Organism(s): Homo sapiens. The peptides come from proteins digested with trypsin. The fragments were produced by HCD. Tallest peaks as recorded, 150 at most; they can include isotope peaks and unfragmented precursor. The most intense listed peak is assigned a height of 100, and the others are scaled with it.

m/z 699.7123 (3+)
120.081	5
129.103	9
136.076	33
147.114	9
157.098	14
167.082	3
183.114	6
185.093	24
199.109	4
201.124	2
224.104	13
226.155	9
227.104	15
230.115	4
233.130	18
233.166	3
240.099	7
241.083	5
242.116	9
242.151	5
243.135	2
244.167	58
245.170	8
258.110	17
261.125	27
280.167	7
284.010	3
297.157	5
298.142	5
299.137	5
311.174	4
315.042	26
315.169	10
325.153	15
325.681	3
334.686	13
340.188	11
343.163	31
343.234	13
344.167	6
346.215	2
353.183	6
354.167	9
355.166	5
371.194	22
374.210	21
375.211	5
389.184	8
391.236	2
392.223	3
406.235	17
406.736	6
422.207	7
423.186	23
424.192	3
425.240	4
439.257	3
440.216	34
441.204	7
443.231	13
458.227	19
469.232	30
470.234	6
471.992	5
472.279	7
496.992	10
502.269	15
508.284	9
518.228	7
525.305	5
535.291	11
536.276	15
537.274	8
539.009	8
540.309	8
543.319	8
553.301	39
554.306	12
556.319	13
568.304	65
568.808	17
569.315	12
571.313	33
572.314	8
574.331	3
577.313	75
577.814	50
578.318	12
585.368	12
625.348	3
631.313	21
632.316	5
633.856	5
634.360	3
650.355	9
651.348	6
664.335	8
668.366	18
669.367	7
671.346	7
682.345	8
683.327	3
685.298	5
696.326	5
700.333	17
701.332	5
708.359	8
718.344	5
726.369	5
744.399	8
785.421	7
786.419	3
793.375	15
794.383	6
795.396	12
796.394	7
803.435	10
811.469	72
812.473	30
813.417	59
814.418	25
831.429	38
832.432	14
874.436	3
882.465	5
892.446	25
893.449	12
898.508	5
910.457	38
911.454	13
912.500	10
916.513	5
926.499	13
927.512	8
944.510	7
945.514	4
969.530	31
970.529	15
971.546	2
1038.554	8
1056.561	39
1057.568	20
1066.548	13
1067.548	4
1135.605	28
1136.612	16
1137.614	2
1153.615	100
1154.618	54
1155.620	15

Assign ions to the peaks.
147.114 (y1 +K), 244.167 (y2 +P), 343.234 (y3 +V), 472.279 (y4 +E), 585.368 (y5 +L), 811.469 (y7 +PE), 406.235 (y7 2+), 912.500 (y8 +T), 969.530 (y9 +G), 1056.561 (y10 +S), 1153.615 (y11 +P), 577.313 (y11 2+), 633.856 (y12 2+ +L), 258.110 (b2 +QE), 371.194 (b3 +L), 458.227 (b4 +S), 571.313 (b5 +L), 668.366 (b6 +P), 831.429 (b7 +Y), 944.510 (b8 +L), 129.103 (y1-H2O), 226.155 (y2-H2O), 1038.554 (y10-H2O), 1135.605 (y11-H2O), 568.304 (y11-H2O 2+), 625.348 (y12-NH3 2+), 240.099 (b2-H2O), 241.083 (b2-NH3), 353.183 (b3-H2O), 354.167 (b3-NH3), 440.216 (b4-H2O), 441.204 (b4-NH3), 553.301 (b5-H2O), 650.355 (b6-H2O), 651.348 (b6-NH3), 813.417 (b7-H2O), 926.499 (b8-H2O), 230.115 (a2), 543.319 (a5), 803.435 (a7), 916.513 (a8), 157.098 (internal PS-CO), 167.082 (internal PS-H2O), 183.114 (internal LS-H2O), 185.093 (internal PS), 199.109 (internal TP), 201.124 (internal LS), 224.104 (internal PSG-H2O), 227.104 (internal PE), 233.130 (internal PY-CO), 242.116 (internal PSG), 243.135 (internal EL), 261.125 (internal PY), 340.188 (internal PEL), 343.163 (internal PSGT), 374.210 (internal LPY), 439.257 (internal LEVP), 469.232 (internal PELE), 136.076 (imm Y), 245.170 (y2 M+1), 344.167 (internal PSGT M+1), 375.211 (internal LPY M+1), 406.736 (y7 2+ M+1), 470.234 (internal PELE M+1), 554.306 (b5-H2O M+1), 568.808 (y11-H2O 2+ M+1), 569.315 (y11-H2O 2+ M+2), 572.314 (b5 M+1), 577.814 (y11 2+ M+1), 578.318 (y11 2+ M+2), 634.360 (y12 2+ M+1), 669.367 (b6 M+1), 812.473 (y7 M+1), 814.418 (b7-H2O M+1), 832.432 (b7 M+1), 945.514 (b8 M+1), 970.529 (y9 M+1), 1057.568 (y10 M+1), 1136.612 (y11-H2O M+1), 1137.614 (y11-H2O M+2), 1154.618 (y11 M+1), 1155.620 (y11 M+2)

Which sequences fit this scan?
QELSLPYLPSGTPELEVPK [0.99]

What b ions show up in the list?
b2, b3, b4, b5, b6, b7 and b8.

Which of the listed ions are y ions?
y1, y2, y3, y4, y5, y7, y8, y9, y10, y11 and y12.

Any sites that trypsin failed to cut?
No site was missed.

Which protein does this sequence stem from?
Chitotriosidase-1 (CHIT1, Q13231), residues 383 to 401.